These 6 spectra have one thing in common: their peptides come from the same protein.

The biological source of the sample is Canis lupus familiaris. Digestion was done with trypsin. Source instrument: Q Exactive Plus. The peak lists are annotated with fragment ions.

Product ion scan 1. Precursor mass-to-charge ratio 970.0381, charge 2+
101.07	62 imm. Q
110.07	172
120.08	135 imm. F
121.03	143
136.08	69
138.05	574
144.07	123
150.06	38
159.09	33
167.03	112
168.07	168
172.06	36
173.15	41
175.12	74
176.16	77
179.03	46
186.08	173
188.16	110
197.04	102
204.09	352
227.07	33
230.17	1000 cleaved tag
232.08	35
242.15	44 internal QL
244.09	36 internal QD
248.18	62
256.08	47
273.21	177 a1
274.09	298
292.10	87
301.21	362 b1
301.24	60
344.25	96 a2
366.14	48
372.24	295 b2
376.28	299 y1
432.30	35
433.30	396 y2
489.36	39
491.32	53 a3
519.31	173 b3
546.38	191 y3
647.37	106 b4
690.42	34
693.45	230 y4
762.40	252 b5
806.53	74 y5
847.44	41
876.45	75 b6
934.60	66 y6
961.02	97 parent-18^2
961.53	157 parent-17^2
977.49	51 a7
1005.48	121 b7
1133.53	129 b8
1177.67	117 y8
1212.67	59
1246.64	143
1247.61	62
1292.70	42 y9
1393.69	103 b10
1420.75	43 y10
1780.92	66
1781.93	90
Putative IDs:
* (tmt)-AAFQDNEQLFLGK(tmt) (99%)

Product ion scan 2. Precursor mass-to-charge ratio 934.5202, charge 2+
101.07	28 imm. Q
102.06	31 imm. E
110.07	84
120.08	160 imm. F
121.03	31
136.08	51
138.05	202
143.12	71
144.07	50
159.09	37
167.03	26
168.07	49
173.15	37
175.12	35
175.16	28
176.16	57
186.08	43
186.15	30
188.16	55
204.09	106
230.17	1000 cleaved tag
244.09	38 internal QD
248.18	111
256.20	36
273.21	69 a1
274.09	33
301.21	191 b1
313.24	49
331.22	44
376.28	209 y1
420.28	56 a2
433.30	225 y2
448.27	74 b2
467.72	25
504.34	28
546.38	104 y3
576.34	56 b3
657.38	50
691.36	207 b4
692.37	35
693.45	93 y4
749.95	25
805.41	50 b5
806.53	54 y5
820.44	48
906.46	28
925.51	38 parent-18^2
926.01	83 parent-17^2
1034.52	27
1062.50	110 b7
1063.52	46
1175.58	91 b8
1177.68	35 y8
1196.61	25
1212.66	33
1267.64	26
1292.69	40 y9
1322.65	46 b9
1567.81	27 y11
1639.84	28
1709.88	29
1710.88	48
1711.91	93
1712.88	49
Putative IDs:
* (tmt)-AFQDNEQLFLGK(tmt) (99%)

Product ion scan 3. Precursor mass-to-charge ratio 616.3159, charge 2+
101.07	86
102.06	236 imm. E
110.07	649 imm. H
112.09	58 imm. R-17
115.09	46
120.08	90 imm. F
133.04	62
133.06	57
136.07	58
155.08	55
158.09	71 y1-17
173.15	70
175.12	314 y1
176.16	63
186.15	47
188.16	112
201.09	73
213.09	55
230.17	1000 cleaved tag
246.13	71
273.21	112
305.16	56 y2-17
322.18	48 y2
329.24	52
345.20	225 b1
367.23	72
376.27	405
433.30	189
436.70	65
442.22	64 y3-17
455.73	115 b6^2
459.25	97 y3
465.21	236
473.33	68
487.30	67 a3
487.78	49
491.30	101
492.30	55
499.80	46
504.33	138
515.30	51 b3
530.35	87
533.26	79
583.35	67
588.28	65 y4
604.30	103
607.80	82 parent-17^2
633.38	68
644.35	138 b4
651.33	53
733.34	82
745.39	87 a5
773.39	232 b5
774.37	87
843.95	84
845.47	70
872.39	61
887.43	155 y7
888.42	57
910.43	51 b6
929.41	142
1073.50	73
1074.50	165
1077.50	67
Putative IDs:
* (tmt)-DLGEEHFR (99%)

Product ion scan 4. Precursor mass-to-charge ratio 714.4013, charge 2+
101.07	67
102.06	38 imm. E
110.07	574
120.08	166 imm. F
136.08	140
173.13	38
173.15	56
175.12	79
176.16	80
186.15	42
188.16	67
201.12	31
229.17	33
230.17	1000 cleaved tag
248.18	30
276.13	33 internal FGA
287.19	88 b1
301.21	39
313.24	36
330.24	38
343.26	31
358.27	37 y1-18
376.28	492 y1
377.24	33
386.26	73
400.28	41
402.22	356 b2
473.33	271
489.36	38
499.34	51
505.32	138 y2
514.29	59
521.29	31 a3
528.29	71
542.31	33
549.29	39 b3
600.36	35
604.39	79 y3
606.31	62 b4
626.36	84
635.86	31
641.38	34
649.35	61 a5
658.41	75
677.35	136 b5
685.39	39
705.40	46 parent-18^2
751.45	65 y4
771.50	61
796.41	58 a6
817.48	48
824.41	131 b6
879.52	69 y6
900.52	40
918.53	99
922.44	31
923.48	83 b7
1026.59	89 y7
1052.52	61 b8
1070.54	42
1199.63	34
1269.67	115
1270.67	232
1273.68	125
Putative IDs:
* (tmt)-GDFGAFVEK(tmt) (99%)

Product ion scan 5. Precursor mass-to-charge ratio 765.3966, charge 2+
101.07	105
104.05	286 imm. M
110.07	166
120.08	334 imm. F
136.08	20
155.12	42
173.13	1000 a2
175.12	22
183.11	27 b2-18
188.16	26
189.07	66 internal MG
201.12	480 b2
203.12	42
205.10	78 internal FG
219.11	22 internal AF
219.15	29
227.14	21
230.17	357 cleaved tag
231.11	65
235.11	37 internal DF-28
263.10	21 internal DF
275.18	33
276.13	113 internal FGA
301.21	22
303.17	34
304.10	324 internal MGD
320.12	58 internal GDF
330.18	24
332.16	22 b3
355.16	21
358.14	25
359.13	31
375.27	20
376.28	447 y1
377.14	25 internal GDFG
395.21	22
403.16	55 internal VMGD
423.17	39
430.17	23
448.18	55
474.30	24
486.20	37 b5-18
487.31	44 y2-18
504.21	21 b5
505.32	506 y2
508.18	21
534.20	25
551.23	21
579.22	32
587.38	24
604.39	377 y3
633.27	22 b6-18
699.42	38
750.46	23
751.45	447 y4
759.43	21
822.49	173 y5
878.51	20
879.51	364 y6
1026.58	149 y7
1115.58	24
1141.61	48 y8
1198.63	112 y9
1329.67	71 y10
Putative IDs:
* TVMGDFGAFVEK(tmt) (99%)

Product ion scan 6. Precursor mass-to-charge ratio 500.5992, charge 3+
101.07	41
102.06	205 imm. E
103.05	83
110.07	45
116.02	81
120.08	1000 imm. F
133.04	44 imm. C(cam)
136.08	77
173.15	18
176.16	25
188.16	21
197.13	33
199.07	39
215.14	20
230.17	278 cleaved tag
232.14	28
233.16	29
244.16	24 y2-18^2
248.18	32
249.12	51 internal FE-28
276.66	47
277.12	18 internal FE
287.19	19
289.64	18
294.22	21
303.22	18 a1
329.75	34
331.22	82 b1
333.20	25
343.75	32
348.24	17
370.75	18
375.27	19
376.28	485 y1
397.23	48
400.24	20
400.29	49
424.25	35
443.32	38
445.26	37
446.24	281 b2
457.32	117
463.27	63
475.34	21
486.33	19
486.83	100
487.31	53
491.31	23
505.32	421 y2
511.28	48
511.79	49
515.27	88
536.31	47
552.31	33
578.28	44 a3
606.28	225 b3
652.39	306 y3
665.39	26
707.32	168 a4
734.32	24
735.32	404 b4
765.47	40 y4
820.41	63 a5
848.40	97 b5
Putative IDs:
* (tmt)-TN(deam)C(cam)ELFEK(tmt) (99%)

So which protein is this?
Albumin (ALB, P49822).

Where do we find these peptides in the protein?
DLGEEHFR (37-44), AAFQDNEQLFLGK (149-161), AFQDNEQLFLGK (150-161), TNCELFEK (414-421), TVMGDFGAFVEK (570-581), GDFGAFVEK (573-581).

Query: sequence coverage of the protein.
In residues: 41 of 608, or 7%.